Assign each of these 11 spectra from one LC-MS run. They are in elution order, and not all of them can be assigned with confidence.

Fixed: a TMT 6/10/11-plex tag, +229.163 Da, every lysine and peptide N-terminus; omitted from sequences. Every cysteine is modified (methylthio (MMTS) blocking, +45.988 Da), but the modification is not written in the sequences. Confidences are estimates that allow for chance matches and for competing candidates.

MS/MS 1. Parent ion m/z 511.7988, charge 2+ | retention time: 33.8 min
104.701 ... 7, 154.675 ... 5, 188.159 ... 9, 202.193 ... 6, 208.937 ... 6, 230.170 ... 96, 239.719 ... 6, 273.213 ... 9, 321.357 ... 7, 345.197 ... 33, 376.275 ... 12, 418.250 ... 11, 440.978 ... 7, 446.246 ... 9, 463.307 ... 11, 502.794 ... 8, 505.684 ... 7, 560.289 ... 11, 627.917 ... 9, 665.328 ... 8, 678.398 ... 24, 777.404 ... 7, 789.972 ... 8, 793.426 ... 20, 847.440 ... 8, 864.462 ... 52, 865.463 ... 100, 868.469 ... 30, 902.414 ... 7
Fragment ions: none made
Likeliest peptide: unknown

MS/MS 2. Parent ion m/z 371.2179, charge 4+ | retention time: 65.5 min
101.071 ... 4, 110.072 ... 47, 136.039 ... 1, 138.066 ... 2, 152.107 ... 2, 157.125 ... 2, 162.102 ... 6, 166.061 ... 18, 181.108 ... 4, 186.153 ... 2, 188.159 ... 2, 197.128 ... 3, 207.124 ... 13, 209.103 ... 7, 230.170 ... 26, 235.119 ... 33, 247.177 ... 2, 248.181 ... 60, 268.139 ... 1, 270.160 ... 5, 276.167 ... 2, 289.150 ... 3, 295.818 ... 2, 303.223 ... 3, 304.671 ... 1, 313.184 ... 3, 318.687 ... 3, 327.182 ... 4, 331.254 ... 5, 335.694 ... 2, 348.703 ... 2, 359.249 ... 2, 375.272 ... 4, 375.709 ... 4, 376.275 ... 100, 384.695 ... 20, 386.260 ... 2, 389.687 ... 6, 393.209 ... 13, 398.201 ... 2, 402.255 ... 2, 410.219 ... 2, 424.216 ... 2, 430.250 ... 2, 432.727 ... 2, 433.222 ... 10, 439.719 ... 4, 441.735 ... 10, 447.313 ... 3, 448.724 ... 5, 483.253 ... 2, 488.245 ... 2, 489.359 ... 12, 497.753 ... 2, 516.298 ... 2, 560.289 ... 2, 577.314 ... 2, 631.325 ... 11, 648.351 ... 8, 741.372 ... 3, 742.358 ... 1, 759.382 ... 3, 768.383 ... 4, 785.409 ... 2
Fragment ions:
m/z 376.275: y1
m/z 489.359: y2
m/z 768.383: b5
m/z 384.695: b5²⁺
m/z 433.222: b6²⁺
m/z 359.249: y1-NH3
m/z 424.216: b6-H2O²⁺
m/z 488.245: b7-H2O²⁺
m/z 101.071: Imm-Q
m/z 110.072: Imm-H
m/z 230.170: whole tag
Likeliest peptide: HEASNPQLK [45%] / PHATNDQLK [30%] / something unlisted [25%]

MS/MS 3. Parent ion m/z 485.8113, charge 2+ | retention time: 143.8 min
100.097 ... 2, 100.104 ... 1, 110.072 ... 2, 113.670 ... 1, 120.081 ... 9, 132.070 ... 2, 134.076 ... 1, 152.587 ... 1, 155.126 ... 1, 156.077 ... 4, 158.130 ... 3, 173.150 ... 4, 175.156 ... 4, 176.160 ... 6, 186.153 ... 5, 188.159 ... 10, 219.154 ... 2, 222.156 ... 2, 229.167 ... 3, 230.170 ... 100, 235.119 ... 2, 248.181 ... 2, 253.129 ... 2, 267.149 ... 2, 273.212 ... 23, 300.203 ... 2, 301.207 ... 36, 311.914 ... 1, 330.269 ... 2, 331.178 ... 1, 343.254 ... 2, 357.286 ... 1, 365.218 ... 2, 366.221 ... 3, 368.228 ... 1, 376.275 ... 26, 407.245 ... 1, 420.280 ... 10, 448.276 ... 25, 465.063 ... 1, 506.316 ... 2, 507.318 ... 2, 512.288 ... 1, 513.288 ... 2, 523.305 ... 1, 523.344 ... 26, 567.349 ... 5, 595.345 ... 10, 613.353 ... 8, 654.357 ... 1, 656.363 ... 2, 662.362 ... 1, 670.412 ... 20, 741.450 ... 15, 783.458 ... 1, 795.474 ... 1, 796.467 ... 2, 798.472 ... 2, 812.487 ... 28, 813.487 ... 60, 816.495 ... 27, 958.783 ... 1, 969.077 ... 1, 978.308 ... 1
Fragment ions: none made
Likeliest peptide: no peptide assigned

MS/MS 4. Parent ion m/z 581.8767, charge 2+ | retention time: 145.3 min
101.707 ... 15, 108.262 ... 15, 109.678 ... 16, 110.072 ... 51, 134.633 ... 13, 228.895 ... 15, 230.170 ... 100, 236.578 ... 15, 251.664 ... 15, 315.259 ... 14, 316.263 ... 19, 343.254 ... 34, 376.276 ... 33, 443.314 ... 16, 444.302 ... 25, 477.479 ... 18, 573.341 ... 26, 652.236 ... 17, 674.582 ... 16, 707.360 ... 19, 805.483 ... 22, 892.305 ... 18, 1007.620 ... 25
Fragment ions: none made
Likeliest peptide: unassigned

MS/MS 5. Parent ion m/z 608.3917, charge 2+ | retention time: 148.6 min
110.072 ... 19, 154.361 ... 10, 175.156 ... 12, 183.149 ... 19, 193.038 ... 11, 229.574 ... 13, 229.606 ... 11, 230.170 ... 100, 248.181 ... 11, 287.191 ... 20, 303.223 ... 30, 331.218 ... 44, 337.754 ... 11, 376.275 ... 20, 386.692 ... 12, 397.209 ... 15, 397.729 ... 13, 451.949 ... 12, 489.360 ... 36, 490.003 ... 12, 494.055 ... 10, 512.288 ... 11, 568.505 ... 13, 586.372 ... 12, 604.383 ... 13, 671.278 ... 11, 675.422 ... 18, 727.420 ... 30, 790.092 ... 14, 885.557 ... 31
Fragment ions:
m/z 376.275: y1
m/z 489.360: y2
m/z 604.383: y3
m/z 675.422: y4
m/z 885.557: y6
m/z 331.218: b1
m/z 727.420: b5
m/z 586.372: y3-H2O
m/z 303.223: a1
m/z 397.209: int(PIAD)
m/z 230.170: whole tag
Likeliest peptide: TPIADLK [85%] / something unlisted [15%]
Bonds covered: 5 of 6

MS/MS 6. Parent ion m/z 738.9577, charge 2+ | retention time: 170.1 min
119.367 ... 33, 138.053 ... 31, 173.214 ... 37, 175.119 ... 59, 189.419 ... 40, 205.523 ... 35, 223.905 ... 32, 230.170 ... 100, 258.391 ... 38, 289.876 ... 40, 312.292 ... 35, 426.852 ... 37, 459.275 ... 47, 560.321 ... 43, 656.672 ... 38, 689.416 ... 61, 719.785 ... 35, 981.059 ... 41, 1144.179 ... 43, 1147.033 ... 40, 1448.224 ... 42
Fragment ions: none made
Likeliest peptide: none found

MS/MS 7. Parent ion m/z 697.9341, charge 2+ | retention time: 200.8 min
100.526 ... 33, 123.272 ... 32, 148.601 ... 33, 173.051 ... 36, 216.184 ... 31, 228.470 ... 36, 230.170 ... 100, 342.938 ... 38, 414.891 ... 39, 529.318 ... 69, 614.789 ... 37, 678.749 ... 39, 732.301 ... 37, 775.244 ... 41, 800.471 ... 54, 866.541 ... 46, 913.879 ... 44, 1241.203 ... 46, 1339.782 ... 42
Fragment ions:
m/z 866.541: y8
m/z 529.318: b3
m/z 800.471: b6
m/z 230.170: whole tag
Likeliest peptide: LADLTGPIIPR [60%] / something unlisted [40%]

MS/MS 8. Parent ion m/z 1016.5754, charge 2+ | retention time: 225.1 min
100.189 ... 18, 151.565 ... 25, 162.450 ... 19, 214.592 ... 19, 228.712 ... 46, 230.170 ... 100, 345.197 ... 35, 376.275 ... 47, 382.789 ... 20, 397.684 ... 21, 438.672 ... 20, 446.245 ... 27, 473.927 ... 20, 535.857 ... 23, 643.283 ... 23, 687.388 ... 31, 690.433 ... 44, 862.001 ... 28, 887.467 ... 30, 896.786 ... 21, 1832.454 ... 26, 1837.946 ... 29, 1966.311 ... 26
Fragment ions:
m/z 376.275: y1
m/z 690.433: y4
m/z 345.197: b1
m/z 446.245: b2
m/z 687.388: b4
m/z 887.467: b6
m/z 230.170: whole tag
Likeliest peptide: DTLQEANDILSNLK [90%]
Bonds covered: 6 of 13

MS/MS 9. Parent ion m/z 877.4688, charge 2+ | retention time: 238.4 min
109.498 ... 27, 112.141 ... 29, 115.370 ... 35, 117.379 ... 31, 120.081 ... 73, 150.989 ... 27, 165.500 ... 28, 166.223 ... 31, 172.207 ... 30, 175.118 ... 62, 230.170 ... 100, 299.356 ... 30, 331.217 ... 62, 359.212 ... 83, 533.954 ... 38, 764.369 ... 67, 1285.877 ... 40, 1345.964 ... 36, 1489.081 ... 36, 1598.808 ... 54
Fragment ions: none made
Likeliest peptide: unidentified

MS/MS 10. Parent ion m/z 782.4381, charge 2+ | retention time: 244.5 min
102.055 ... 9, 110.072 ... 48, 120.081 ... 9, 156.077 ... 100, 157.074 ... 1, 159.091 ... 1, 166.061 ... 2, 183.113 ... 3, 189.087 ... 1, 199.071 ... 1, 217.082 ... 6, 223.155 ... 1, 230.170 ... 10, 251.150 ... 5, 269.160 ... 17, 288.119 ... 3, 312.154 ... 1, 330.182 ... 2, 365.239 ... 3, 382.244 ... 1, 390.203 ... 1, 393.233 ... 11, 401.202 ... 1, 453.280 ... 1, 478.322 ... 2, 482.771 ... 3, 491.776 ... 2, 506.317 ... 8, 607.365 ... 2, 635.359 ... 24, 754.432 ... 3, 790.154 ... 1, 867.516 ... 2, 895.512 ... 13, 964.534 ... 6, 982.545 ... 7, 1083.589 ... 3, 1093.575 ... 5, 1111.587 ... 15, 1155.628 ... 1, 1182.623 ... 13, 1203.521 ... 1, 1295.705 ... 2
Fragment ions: none made
Likeliest peptide: no peptide assigned

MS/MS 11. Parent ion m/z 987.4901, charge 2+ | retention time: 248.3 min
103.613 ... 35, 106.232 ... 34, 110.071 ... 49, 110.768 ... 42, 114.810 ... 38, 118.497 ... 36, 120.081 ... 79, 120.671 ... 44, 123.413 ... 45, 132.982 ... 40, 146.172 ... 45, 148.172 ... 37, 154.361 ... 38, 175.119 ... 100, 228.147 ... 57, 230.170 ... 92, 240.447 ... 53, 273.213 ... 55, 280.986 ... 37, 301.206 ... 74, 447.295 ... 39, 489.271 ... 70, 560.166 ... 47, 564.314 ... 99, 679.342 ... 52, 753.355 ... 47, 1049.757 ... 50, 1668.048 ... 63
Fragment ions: none made
Likeliest peptide: no peptide assigned

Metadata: Origin (species): Oryctolagus cuniculus. Recorded for this sample: strain: New Zealand White; material: left ventricular myocardium; tmt channels: daunorubicin-treated and saline control, 3 animals each. enzyme=trypsin. For these measurements the instrument was Q Exactive and fragmentation was done by HCD.